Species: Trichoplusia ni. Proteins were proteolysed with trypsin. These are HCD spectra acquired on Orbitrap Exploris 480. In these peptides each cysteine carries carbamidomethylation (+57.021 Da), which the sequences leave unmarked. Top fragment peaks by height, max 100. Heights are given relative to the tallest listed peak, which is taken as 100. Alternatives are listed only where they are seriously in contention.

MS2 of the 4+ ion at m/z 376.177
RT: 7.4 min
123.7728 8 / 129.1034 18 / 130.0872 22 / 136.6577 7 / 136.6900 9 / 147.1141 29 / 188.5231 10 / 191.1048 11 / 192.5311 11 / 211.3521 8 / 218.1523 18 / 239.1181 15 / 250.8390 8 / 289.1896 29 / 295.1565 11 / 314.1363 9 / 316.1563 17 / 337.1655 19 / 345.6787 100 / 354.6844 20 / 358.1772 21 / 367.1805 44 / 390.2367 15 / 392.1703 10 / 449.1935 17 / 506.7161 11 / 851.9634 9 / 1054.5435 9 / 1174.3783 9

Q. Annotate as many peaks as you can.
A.
mz,ion
129.10,y1-H2O
130.09,y1-NH3
147.11,y1
218.15,y2
289.19,y3
390.24,y4
392.17,b6++
449.19,b7++

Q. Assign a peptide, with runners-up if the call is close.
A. DQQHHHNNTTAAK
Match probability: 99%

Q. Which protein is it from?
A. Ankyrin repeat domain-containing protein 17 isoform X1 (LOC113496677, A0A7E5VUF2), residues 1202 to 1214.

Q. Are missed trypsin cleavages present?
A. Count: 0.

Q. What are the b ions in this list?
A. b6 and b7.